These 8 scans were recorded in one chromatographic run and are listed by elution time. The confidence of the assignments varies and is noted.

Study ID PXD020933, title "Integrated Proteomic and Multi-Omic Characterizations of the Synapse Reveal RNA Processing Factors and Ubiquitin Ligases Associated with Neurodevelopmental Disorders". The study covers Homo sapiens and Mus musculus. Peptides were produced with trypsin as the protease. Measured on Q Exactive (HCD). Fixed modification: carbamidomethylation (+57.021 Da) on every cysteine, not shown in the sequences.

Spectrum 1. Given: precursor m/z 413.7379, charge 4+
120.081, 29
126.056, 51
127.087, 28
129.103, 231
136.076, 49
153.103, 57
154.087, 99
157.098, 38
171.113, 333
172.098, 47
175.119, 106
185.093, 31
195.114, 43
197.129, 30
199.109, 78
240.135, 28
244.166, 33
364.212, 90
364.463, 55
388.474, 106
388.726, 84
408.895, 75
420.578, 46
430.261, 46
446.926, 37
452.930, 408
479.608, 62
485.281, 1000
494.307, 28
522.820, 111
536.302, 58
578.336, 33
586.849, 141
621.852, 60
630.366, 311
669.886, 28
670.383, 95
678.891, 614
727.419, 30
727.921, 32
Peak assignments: 175.119 is y1 | 430.261 is y8(2+) | 494.307 is y9(2+) | 522.820 is y10(2+) | 586.849 is y11(2+) | 630.366 is y12(2+) | 420.578 is y12(3+) | 678.891 is y13(2+) | 452.930 is y13(3+) | 727.419 is y14(2+) | 485.281 is y14(3+) | 364.212 is y14(4+) | 388.474 is y15(4+) | 199.109 is b2 | 578.336 is y11-NH3(2+) | 621.852 is y12-NH3(2+) | 669.886 is y13-H2O(2+) | 670.383 is y13-NH3(2+) | 171.113 is a2 | 157.098 is int PS-CO | 185.093 is int PS | 195.114 is int PP | 364.463 is y14(4+) M+1 | 388.726 is y15(4+) M+1 | 727.921 is y14(2+) M+1
Candidate peptides:
1. TPPPSQGKGR[+14.0157]GLSLSR, likely, 80%
2. another sequence or form, long shot, 20%

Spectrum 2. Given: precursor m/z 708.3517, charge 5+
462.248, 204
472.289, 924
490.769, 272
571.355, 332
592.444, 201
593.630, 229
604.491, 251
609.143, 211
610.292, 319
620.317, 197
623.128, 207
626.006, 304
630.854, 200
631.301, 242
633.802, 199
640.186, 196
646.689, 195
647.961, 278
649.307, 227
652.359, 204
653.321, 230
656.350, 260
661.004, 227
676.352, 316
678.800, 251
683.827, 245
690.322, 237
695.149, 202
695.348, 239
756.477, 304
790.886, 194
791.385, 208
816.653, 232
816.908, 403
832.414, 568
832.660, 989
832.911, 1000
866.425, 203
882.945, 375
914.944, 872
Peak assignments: 472.289 is y4 | 571.355 is y5 | 756.477 is y7 | 866.425 is y16(2+) | 914.944 is y17(2+) | 610.292 is y17(3+) | 462.248 is b5 | 653.321 is b19(3+) | 882.945 is y17-CH4SO(2+)
Candidate peptides:
1. HAPGVSKEDAEEQTVKPGPEEAM[+15.9949]SEEGKVPLSR via the M+3 peak, long shot, 35%
2. HAPGVSKEDAEEQTVKP[+15.9949]GPEEAMSEEGKVPLSR via the M+3 peak, long shot, 20%
3. another sequence or form, toss-up, 45%
These differ only in where the modification sits.

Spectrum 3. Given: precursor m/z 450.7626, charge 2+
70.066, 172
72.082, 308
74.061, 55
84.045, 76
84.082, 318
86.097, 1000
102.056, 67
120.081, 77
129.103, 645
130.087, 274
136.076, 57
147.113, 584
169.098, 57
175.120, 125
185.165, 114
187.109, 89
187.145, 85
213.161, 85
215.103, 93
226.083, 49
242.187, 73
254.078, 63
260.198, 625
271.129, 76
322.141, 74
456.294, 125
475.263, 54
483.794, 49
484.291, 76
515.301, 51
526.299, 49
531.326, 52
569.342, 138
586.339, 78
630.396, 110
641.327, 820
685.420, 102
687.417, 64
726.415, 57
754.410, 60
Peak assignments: 147.113 is y1 | 260.198 is y2 | 531.326 is y4 | 630.396 is y5 | 271.129 is b2 | 526.299 is b4 | 641.327 is b5 | 754.410 is b6 | 129.103 is y1-H2O | 130.087 is y1-NH3 | 242.187 is y2-H2O | 726.415 is a6 | 185.165 is int IV-CO | 213.161 is int IV | 484.291 is int IVRD | 72.082 is V immonium | 84.045 is E-H2O immonium | 84.082 is K-NH3 immonium | 86.097 is L/I immonium | 102.056 is E immonium
Candidate peptides:
1. [+27.9949]-EIVRDIK, likely, 80%
2. another sequence or form, long shot, 20%

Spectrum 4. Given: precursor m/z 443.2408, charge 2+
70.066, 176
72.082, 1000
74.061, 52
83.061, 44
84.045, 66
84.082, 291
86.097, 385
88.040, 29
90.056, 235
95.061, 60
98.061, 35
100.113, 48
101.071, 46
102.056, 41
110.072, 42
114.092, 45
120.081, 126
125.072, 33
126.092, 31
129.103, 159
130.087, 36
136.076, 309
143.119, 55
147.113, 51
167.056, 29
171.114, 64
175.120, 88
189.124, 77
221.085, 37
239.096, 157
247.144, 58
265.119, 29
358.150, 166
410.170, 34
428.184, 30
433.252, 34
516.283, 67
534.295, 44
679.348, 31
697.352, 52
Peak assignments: 90.056 is y1 | 189.124 is y2 | 171.114 is b1 | 433.252 is b3 | 534.295 is b4 | 697.352 is b5 | 516.283 is b4-H2O | 679.348 is b5-H2O | 143.119 is a1 | 265.119 is int YT | 410.170 is int YTY-H2O | 428.184 is int YTY | 72.082 is V immonium | 74.061 is T immonium | 84.082 is K-NH3 immonium | 136.076 is Y immonium
Candidate peptides:
1. [+42.0106]-KVYTYVA, likely, 65%
2. another sequence or form, long shot, 35%

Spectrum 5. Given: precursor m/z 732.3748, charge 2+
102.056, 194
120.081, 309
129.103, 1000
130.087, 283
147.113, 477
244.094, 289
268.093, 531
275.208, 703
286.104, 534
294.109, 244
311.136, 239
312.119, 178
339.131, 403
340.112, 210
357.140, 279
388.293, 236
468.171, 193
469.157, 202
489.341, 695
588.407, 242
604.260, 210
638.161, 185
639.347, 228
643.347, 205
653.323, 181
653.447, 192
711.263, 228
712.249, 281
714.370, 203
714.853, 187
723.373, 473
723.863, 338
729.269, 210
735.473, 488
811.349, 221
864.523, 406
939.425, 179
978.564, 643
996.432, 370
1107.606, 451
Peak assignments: 147.113 is y1 | 978.564 is y8 | 1107.606 is y9 | 286.104 is b3 | 357.140 is b4 | 129.103 is y1-H2O | 130.087 is y1-NH3 | 268.093 is b3-H2O | 339.131 is b4-H2O | 468.171 is b5-H2O | 723.373 is parent-H2O(2+) | 723.863 is parent-NH3(2+) | 102.056 is E immonium | 120.081 is F immonium
Candidate peptides:
1. DP[+15.9949]GAEDKFIQISK, toss-up, 40%
2. another sequence or form, toss-up, 60%

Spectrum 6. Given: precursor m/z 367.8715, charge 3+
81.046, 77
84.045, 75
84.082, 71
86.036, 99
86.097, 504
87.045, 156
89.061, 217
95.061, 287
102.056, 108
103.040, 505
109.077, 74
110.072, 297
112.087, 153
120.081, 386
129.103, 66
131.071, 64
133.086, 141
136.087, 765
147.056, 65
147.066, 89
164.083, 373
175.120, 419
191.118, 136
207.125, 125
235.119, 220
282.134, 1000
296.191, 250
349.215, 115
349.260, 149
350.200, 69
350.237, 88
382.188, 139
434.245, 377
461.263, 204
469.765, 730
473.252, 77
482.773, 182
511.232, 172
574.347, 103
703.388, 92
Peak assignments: 175.120 is y1 | 296.191 is y4(2+) | 434.245 is y6(2+) | 469.765 is y7(2+) | 164.083 is b1 | 235.119 is b2 | 382.188 is b3 | 511.232 is b4 | 461.263 is y3-NH3 | 574.347 is y4-NH3 | 703.388 is y5-NH3 | 136.087 is a1 | 207.125 is a2 | 84.045 is E-H2O immonium | 86.097 is L/I immonium | 102.056 is E immonium | 110.072 is H immonium | 112.087 is R-NH3 immonium | 120.081 is F immonium
Candidate peptides:
1. [+26.0157]-HAFEIFRR, very likely, 85%
2. another sequence or form, long shot, 15%

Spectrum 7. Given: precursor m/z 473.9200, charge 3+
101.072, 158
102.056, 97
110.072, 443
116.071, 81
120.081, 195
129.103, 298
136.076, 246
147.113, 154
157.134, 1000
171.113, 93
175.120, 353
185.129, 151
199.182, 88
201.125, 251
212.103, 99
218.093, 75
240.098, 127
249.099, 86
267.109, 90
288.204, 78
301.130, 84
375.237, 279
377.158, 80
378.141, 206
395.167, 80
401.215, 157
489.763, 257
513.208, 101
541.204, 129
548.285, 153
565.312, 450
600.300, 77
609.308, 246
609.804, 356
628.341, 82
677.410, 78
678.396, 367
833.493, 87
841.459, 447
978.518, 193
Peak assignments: 175.120 is y1 | 288.204 is y2 | 375.237 is y3 | 565.312 is y4 | 678.396 is y5 | 841.459 is y6 | 978.518 is y7 | 489.763 is y7(2+) | 185.129 is b2 | 548.285 is y4-NH3 | 609.308 is y9-H2O(2+) | 609.804 is y9-NH3(2+) | 157.134 is a2 | 201.125 is int SL | 249.099 is int EH-H2O | 267.109 is int EH | 301.130 is int HY | 377.158 is int QEH-H2O | 395.167 is int QEH | 101.072 is Q immonium | 102.056 is E immonium | 110.072 is H immonium | 136.076 is Y immonium
Candidate peptides:
1. ALQEHYIW[+3.9949]SLR, very likely, 90%
Protein's organism: Mus musculus

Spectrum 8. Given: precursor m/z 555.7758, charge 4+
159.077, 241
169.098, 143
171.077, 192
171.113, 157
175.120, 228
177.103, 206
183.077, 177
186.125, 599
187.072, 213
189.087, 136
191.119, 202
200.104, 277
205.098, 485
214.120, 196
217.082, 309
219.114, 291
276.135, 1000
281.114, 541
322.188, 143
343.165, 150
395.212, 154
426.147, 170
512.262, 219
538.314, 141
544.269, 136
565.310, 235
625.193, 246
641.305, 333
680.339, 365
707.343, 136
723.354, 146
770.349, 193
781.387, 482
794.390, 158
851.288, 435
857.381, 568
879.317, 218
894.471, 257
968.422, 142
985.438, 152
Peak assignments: 175.120 is y1 | 322.188 is y2 | 512.262 is y3 | 641.305 is y4 | 770.349 is y5 | 857.381 is y6 | 985.438 is y7 | 200.104 is b2 | 707.343 is b7 | 183.077 is b2-NH3 | 781.387 is b15-H2O(2+)
Candidate peptides:
1. AQLEGHAVQSTLQSEEW[+3.9949]FR, very likely, 90%